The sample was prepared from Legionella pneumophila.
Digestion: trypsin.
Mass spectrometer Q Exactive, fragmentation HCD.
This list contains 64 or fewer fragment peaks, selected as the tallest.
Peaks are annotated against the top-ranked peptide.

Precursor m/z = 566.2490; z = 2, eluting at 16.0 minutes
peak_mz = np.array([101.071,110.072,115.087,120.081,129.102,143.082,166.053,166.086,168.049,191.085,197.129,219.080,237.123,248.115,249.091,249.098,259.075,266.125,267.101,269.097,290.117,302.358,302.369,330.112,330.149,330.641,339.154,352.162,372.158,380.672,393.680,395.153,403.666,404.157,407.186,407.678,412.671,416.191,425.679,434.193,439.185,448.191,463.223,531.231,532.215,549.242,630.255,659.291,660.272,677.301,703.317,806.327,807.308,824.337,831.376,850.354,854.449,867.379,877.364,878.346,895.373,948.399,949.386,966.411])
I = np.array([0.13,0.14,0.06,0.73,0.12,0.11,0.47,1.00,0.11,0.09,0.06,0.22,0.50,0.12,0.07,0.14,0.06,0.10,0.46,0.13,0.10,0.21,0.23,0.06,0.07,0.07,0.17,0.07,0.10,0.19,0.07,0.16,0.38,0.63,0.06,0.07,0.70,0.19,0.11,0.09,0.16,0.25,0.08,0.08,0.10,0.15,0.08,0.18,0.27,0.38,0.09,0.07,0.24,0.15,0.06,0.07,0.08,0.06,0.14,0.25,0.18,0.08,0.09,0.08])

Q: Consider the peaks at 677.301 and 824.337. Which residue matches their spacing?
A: That is a gap of 147.036, so it matches methionine (M) with oxidation (residue mass 147.035).

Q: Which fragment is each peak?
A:
y1+ +F 166.086
y2+ +A 237.123
b2+ +QH 266.125
b5+ +GPE 549.242
b6+ +Q 677.301
b6++ 339.154
b7+ +M[Oxidation] 824.337
b7++ 412.671
b8+ +A 895.373
b8++ 448.191
b9+ +A 966.411
b2-H2O+ 248.115
b2-NH3+ 249.098
b5-H2O+ 531.231
b5-NH3+ 532.215
b6-H2O+ 659.291
b6-NH3+ 660.272
b6-H2O++ 330.149
b6-NH3++ 330.641
b7-H2O+ 806.327
b7-NH3+ 807.308
b7-H2O++ 403.666
b7-NH3++ 404.157
b8-CH4SO+ 831.376
b8-H2O+ 877.364
b8-NH3+ 878.346
b8-H2O++ 439.185
b9-H2O+ 948.399
b9-NH3+ 949.386
a1+ 101.071
a8+ 867.379
int AA-CO 115.087
int AA 143.082
int M[Oxidation]A-CO 191.085
int M[Oxidation]A 219.080
int M[Oxidation]AA 290.117
H immonium 110.072
F immonium 120.081

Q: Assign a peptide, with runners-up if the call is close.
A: QHGPEQM[Oxidation]AAF
Conf.: 0.99